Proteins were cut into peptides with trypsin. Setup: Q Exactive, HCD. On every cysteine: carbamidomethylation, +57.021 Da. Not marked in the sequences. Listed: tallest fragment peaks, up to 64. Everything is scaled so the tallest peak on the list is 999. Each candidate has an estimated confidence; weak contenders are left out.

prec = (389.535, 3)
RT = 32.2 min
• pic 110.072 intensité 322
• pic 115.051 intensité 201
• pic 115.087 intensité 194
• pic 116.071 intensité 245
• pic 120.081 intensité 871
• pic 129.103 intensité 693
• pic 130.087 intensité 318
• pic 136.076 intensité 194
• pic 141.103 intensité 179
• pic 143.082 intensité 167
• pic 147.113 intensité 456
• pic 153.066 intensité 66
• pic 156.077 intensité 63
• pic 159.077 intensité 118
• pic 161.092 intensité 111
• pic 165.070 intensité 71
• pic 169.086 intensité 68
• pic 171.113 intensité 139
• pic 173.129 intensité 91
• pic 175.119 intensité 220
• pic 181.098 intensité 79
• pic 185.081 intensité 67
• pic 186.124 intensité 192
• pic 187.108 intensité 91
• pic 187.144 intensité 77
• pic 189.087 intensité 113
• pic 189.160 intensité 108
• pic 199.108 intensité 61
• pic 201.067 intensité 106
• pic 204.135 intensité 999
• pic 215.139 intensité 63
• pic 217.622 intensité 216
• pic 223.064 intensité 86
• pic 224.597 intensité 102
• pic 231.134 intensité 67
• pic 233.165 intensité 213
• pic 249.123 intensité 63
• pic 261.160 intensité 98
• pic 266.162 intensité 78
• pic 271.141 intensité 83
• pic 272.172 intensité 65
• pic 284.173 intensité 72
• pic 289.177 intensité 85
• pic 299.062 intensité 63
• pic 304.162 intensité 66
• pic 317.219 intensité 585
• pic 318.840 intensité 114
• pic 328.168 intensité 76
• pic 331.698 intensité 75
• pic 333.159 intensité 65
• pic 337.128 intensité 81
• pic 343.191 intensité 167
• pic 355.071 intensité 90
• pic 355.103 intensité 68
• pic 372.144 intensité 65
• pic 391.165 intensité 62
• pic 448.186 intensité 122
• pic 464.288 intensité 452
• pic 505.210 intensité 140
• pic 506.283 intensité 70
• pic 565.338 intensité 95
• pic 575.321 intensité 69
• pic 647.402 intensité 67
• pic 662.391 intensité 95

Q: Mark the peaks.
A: 147.113 (y1) | 204.135 (y2) | 317.219 (y3) | 464.288 (y4) | 565.338 (y5) | 662.391 (y6) | 331.698 (y6++) | 505.210 (b3) | 129.103 (y1-H2O) | 130.087 (y1-NH3) | 186.124 (y2-H2O) | 187.108 (y2-NH3) | 120.081 (immonium F)

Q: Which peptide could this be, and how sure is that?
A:
1) M(ox)K(gg)DPTFLGK - 0.99

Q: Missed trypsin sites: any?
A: Missed sites: 0.

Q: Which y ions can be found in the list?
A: y1, y2, y3, y4, y5 and y6.